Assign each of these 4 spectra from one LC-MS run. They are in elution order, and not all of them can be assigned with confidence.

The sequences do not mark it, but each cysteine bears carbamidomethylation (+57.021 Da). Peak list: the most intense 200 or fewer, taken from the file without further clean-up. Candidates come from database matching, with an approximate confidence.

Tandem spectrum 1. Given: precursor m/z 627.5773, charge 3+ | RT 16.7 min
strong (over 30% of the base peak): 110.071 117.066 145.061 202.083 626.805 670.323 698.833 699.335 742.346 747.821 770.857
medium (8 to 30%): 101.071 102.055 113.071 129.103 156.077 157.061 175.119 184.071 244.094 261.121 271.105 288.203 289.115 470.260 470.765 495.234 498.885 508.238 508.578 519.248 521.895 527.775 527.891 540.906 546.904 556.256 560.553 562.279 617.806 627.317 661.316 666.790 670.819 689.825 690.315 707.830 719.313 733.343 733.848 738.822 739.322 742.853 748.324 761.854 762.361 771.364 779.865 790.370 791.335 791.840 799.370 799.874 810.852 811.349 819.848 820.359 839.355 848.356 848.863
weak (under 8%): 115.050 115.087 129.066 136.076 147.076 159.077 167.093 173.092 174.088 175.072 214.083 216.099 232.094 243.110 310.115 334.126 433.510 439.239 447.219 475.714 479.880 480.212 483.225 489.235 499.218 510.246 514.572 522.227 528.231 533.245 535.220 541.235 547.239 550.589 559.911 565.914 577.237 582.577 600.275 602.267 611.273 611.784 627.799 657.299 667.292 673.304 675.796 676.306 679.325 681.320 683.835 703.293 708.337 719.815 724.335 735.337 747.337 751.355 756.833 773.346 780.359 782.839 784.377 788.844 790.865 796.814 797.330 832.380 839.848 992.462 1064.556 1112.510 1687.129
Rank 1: SGGSGSES(+79.97)DHTTRSS(+79.97)LR
Assignment confidence: 45%
Other possibilities: SGGSGSES(+79.97)DHTTRS(+79.97)SLR (20%); SGGSGSES(+79.97)DHTT(+79.97)RSSLR (15%); SGGSGSES(+79.97)DHT(+79.97)TRSSLR (15%)
The fragments leave the site open.
From protein: Segment polarity protein dishevelled homolog DVL-3 (DVL3, Q92997)
Location: 598-614
Peak identities under the best match:
| m/z | ion |
|---|---|
| 102.055 | Imm-E |
| 110.071 | Imm-H |
| 117.066 | a2 |
| 145.061 | b2 |
| 174.088 | a3 |
| 175.119 | y1 |
| 184.071 | b3-H2O |
| 202.083 | b3 |
| 214.083 | internal SGS-H2O |
| 232.094 | internal SGS |
| 261.121 | a4 |
| 271.105 | b4-H2O |
| 288.203 | y2 |
| 289.115 | b4 |
| 470.260 | y8-H3PO4++ |
| 470.765 | y8-H3PO4++ M+1 |
| 510.246 | y8-H2O++ |
| 519.248 | y8++ |
| 527.775 | y9-H3PO4++ |
| 560.553 | y14+++ |
| 611.273 | y10-H3PO4++ |
| 675.796 | y11-H3PO4++ |
| 719.313 | y12-H3PO4++ |
| 719.815 | y12-H3PO4++ M+1 |
| 747.821 | y13-H3PO4++ |
| 748.324 | y13-H3PO4++ M+1 |
| 791.335 | y14-H3PO4++ |
| 791.840 | y14-H3PO4++ M+1 |
| 796.814 | y13++ |
| 819.848 | y15-H3PO4++ |
| 848.356 | y16-H3PO4++ |
| 848.863 | y16-H3PO4++ M+1 |

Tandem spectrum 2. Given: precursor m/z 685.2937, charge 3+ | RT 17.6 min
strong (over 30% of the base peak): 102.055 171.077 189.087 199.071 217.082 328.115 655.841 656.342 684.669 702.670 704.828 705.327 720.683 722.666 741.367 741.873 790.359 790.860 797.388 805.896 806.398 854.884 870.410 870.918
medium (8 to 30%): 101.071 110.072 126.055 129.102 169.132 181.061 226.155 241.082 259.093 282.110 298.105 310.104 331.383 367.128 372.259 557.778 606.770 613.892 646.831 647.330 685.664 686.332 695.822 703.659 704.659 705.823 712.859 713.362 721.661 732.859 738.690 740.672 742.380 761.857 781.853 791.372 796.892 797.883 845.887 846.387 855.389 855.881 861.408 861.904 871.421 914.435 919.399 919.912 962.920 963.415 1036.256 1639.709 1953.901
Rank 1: ESEEGNPVRGSEEDS(+79.97)PKK
Assignment confidence: 85%
Other possibilities: ESEEGNPVRGS(+79.97)EEDSPKK (5%)
The fragments leave the site open.
Mods: phosphorylation on S15
Chemical formula: C79H129N24O38P
Precursor mass error: -2.2 ppm
Cleavages seen: 8 of 17
From protein: 17S U2 SnRNP complex component HTATSF1 (HTATSF1, O43719)
Location: 484-501
Peak identities under the best match:
| m/z | ion |
|---|---|
| 102.055 | a1 |
| 129.102 | y1-H2O |
| 189.087 | a2 |
| 199.071 | b2-H2O |
| 217.082 | b2 |
| 226.155 | internal PK |
| 241.082 | internal EE-H2O |
| 259.093 | internal EE |
| 328.115 | b3-H2O |
| 372.259 | y3 |
| 557.778 | y10-H3PO4++ |
| 606.770 | y10++ |
| 655.841 | y12-H3PO4++ |
| 656.342 | y12-H3PO4++ M+1 |
| 695.822 | y12-H2O++ |
| 704.828 | y12++ |
| 705.327 | y12++ M+1 |
| 705.823 | y12++ M+2 |
| 712.859 | y13-H3PO4++ |
| 713.362 | y13-H3PO4++ M+1 |
| 741.367 | y14-H3PO4++ |
| 741.873 | y14-H3PO4++ M+1 |
| 742.380 | y14-H3PO4++ M+2 |
| 761.857 | y13++ |
| 781.853 | y14-NH3++ |
| 790.359 | y14++ |
| 790.860 | y14++ M+1 |
| 805.896 | y15-H3PO4++ |
| 806.398 | y15-H3PO4++ M+1 |
| 845.887 | y15-H2O++ |
| 846.387 | y15-H2O++ M+1 |
| 854.884 | y15++ |
| 855.389 | y15++ M+1 |
| 870.410 | y16-H3PO4++ |
| 870.918 | y16-H3PO4++ M+1 |
| 871.421 | y16-H3PO4++ M+2 |
| 919.399 | y16++ |
| 962.920 | y17++ |
| 963.415 | y17++ M+1 |

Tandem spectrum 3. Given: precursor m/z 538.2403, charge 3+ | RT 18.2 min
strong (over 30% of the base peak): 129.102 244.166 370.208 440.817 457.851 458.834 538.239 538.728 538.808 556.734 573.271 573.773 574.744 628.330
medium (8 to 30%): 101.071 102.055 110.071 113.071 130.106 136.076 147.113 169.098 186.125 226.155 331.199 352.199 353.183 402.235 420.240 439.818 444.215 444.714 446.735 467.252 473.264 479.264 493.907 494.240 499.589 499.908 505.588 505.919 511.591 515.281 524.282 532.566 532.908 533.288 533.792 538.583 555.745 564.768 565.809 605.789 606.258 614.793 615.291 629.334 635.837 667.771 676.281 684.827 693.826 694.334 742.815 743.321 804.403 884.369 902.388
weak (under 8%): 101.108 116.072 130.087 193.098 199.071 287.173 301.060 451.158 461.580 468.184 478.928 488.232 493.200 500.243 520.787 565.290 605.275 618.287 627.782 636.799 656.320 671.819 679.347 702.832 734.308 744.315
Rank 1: KGTT(+79.97)PPRS(+79.97)PEASPK
Assignment confidence: 99%
Mods: phosphorylation on T4 and phosphorylation on S8
Chemical formula: C62H107N19O27P2
Precursor mass error: -4.2 ppm
Cleavages seen: 9 of 13
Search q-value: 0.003
From protein: Junctophilin-1 (JPH1, Q9HDC5)
Location: 458-471
Peak identities:
| m/z | ion |
|---|---|
| 101.108 | a1 |
| 102.055 | Imm-E |
| 129.102 | y1-H2O |
| 130.087 | y1-NH3 |
| 130.106 | y1-H2O M+1 |
| 147.113 | y1 |
| 169.098 | b2-NH3 |
| 186.125 | b2 |
| 226.155 | y2-H2O |
| 244.166 | y2 |
| 287.173 | b3 |
| 331.199 | y3 |
| 370.208 | b4-H3PO4 |
| 402.235 | y4 |
| 444.215 | b8-H3PO4++ |
| 444.714 | b8-H3PO4++ M+1 |
| 451.158 | b4-NH3 |
| 468.184 | b4 |
| 493.200 | b8++ |
| 505.588 | precursor-H3PO4+++ |
| 524.282 | y10-H3PO4++ |
| 532.566 | precursor-NH3+++ |
| 564.768 | y10-NH3++ |
| 573.271 | y10++ |
| 573.773 | y10++ M+1 |
| 614.793 | y11-H3PO4++ |
| 615.291 | y11-H3PO4++ M+1 |
| 628.330 | y6 |
| 629.334 | y6 M+1 |
| 676.281 | b12-H2O++ |
| 684.827 | b13-H3PO4++ |
| 693.826 | y13-H3PO4++ |
| 734.308 | y13-NH3++ |
| 742.815 | y13++ |
| 743.321 | y13++ M+1 |

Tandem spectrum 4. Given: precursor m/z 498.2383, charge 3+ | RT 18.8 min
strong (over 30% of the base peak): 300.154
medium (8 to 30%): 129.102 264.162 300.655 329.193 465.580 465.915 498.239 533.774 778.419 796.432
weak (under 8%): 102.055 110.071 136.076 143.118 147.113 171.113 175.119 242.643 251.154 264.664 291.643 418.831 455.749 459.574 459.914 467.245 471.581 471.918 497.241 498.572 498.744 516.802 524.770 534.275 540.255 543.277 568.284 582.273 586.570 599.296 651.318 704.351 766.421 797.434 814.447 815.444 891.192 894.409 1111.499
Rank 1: RRGNDPLTSS(+79.97)PGR
Assignment confidence: 80%
Other possibilities: RRGNDPLTS(+79.97)SPGR (10%)
The fragments leave the site open.
From protein: DNA replication licensing factor MCM2 (MCM2, P49736)
Location: 18-30
Peak identities under the best match:
| m/z | ion |
|---|---|
| 175.119 | y1 |
| 242.643 | b4++ |
| 291.643 | b5-NH3++ |
| 300.154 | b5++ |
| 300.655 | b5++ M+1 |
| 329.193 | y3 |
| 455.749 | b8++ |
| 465.580 | precursor-H3PO4+++ |
| 465.915 | precursor-H3PO4+++ M+1 |
| 467.245 | b4-NH3 |
| 498.239 | precursor+++ |
| 498.572 | precursor+++ M+1 |
| 533.774 | b10-H3PO4++ |
| 534.275 | b10-H3PO4++ M+1 |
| 582.273 | b5-NH3 |
| 599.296 | b5 |
| 796.432 | y8-H3PO4 |
| 797.434 | y8-H3PO4 M+1 |
| 894.409 | y8 |

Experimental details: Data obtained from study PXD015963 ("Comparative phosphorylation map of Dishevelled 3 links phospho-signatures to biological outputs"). The sample comes from Homo sapiens. Conditions of this sample: strain: HEK293T; material: cells, anti-FLAG immunoprecipitate (DVL3 gel band); genotype: FLAG-DVL3 overexpression; treatment: Aurora A co-expression; extract: TiO2 phosphopeptide enrichment. The sample was digested using trypsin. Data were collected with HCD fragmentation on LTQ Orbitrap Elite.